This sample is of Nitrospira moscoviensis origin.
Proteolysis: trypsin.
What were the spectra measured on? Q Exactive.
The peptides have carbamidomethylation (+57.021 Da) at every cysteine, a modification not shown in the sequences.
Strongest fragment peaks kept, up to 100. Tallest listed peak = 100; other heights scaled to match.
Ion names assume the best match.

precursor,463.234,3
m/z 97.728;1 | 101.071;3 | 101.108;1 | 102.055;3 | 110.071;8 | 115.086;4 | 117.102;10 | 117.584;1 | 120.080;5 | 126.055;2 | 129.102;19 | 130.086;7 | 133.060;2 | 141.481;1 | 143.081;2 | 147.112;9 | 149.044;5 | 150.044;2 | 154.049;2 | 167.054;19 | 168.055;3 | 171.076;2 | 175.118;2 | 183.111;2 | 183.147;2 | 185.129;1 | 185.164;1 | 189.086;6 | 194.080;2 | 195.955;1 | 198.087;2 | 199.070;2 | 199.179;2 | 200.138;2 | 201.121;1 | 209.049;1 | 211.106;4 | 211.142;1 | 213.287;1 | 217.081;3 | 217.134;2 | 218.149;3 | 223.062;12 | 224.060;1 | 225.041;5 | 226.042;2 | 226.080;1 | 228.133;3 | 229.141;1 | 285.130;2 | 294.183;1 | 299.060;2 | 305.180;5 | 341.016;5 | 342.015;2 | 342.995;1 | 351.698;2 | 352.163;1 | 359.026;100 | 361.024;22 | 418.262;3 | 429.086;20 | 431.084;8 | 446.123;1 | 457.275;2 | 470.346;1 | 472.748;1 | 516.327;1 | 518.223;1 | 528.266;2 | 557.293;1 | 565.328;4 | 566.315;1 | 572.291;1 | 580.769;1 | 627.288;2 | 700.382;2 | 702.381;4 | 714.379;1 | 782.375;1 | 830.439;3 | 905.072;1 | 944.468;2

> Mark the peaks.
101.071 = immonium Q | 101.108 = immonium K | 102.055 = immonium E | 110.071 = immonium H | 120.080 = immonium F | 129.102 = y1-H2O | 130.086 = y1-NH3 | 147.112 = y1 | 200.138 = a2 | 201.121 = y2-NH3 | 211.106 = b2-NH3 | 218.149 = y2 | 228.133 = b2 | 305.180 = y3 | 351.698 = y6^2 | 418.262 = y4 | 472.748 = y9^2 | 528.266 = y10-H2O^2 | 565.328 = y5 | 702.381 = y6 | 830.439 = y8

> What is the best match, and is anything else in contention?
VQSENGAHFLSAK (confident)

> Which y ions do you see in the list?
y1, y2, y3, y4, y5, y6, y8 and y9.

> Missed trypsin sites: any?
There are none.

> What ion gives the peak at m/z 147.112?
m/z 147.112 = y1; the last residue (K), charge 1+.

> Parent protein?
DUF3047 domain-containing protein (NITMOv2_3649, A0A0K2GGH3), residues 67 to 79.